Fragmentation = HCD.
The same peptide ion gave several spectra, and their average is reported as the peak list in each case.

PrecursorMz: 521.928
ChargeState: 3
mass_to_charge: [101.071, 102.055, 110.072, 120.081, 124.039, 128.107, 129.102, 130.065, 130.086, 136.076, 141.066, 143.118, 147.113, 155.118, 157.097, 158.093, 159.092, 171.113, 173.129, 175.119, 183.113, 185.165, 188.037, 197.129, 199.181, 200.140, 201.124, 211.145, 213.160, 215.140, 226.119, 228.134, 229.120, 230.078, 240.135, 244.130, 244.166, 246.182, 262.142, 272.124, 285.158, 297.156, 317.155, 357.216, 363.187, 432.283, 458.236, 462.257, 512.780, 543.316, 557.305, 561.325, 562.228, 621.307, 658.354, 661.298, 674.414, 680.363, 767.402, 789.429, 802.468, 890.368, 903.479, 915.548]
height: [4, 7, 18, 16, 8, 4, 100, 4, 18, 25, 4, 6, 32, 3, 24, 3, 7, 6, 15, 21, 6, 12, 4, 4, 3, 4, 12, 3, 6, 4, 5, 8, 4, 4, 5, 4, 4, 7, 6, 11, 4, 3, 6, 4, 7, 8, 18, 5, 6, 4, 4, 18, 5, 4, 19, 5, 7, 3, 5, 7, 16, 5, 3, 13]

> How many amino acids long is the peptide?
The peptide is 15 residues long.

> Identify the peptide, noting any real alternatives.
GM(ox)DKGGVNDLESVVK [very high]

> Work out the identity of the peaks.
147.113: y1 | 246.182: y2 | 173.129: y3++ | 432.283: y4 | 561.325: y5 | 674.414: y6 | 789.429: y7 | 903.479: y8 | 680.363: y13++ | 562.228: b6 | 661.298: b7 | 890.368: b9 | 129.102: y1-H2O | 130.086: y1-NH3 | 543.316: y5-H2O | 141.066: b2-CH4SO | 102.055: Imm-E

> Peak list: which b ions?
b6, b7 and b9.